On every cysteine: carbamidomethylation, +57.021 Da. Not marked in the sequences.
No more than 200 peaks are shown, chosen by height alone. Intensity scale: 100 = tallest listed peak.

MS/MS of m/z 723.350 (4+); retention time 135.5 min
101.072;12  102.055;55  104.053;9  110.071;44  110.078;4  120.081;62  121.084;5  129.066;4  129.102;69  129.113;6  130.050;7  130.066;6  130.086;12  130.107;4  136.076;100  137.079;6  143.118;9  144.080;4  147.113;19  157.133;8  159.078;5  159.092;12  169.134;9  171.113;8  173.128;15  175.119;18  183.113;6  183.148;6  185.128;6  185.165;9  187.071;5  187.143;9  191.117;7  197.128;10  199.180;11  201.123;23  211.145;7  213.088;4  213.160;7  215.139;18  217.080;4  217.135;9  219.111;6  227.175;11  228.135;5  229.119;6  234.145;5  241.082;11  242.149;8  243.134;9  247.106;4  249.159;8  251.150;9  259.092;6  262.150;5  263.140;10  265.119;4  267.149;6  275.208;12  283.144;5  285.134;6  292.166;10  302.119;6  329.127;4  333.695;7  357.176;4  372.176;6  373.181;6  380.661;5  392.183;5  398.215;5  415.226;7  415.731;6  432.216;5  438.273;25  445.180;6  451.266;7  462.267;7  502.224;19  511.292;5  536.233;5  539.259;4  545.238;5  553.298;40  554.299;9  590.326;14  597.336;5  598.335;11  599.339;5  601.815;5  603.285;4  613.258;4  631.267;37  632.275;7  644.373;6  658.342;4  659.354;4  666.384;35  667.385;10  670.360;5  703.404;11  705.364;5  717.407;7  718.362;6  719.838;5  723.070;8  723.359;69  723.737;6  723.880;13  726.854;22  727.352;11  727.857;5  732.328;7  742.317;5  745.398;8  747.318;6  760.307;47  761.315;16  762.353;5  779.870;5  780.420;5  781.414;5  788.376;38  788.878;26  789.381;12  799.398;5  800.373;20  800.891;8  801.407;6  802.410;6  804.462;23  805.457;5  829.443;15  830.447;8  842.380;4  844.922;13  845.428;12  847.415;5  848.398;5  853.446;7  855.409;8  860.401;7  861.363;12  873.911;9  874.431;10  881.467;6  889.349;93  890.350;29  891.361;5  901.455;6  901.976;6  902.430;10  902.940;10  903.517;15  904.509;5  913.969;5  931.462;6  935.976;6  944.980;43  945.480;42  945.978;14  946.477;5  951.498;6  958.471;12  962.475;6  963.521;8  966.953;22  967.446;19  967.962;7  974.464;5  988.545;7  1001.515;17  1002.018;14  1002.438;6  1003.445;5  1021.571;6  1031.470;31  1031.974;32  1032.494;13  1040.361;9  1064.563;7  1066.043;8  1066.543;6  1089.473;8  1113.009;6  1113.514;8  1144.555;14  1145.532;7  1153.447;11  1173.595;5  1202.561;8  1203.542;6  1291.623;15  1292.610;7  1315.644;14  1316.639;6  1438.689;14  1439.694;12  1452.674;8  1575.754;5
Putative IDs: {"DRTEEEEISLIHFFGEEYLDYKK": 0.99}
Modifications: none; Elemental formula: C131H192N30O44; Explained intensity: 67%; Cleavages seen: 20 of 22; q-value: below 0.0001; Source protein: Protein-S-isoprenylcysteine O-methyltransferase (Icmt, Q9EQK7); Residues: 245-267; Organism: Mus musculus
Fragment matches: 147.11 y1 +K; 275.21 y2 +K; 438.27 y3 +Y; 553.30 y4 +D; 666.38 y5 +L; 333.70 y5^2; 829.44 y6 +Y; 415.23 y6^2; 958.47 y7 +E; 1144.56 y9 +GE; 1291.62 y10 +F; 1438.69 y11 +F; 719.84 y11^2; 1575.75 y12 +H; 788.38 y12^2; 844.92 y13^2 +I; 901.46 y14^2 +L; 944.98 y15^2 +S; 1001.52 y16^2 +I; 1066.04 y17^2 +E; 373.18 b3 +DRT; 502.22 b4 +E; 631.27 b5 +E; 760.31 b6 +E; 380.66 b6^2; 889.35 b7 +E; 445.18 b7^2; 1002.44 b8 +I; 1089.47 b9 +S; 545.24 b9^2; 1202.56 b10 +L; 1315.64 b11 +I; 1452.67 b12 +H; 726.85 b12^2; 800.37 b13^2 +F; 873.91 b14^2 +F; 902.43 b15^2 +G; 966.95 b16^2 +E; 1031.47 b17^2 +E; 1113.01 b18^2 +Y; 129.10 y1-18; 130.09 y1-17; 779.87 y12-17^2; 935.98 y15-18^2; 613.26 b5-18; 536.23 b9-18^2; 861.36 a7; 159.08 int GE-28; 173.13 int IS-28; 183.11 int IS-18; 187.07 int GE; 199.18 int LI-28; 201.12 int IS; 215.14 int EI-28; 227.18 int LI; 229.12 int LD; 241.08 int EE-18; 243.13 int EI; 251.15 int IH; 259.09 int EE; 285.13 int HF; 292.17 int YK; 372.18 int EEI; 392.18 int YLD; 451.27 int SLIH; 102.06 immonium E; 110.07 immonium H; 120.08 immonium F; 129.11 immonium R; 136.08 immonium Y; 121.08 immonium F 13C; 137.08 immonium Y 13C; 415.73 y6^2 13C; 554.30 y4 13C; 632.28 b5 13C; 667.39 y5 13C; 727.35 b12^2 13C; 727.86 b12^2 13C2; 761.32 b6 13C; 788.88 y12^2 13C; 789.38 y12^2 13C2; 830.45 y6 13C; 845.43 y13^2 13C; 890.35 b7 13C; 891.36 b7 13C2; 945.48 y15^2 13C; 945.98 y15^2 13C2; 946.48 y15^2 13C3; 967.45 b16^2 13C; 1002.02 y16^2 13C; 1003.45 b8 13C; 1031.97 b17^2 13C; 1066.54 y17^2 13C; 1113.51 b18^2 13C; 1316.64 b11 13C; 1439.69 y11 13C

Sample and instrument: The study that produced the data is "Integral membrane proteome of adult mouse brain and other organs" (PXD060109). In terms of species, the sample is from Mus musculus. Conditions of this sample: genotype: wild type; material: intestine; extract: integral membrane fraction (carbonate-extracted); time: adult. Cleaved with trypsin.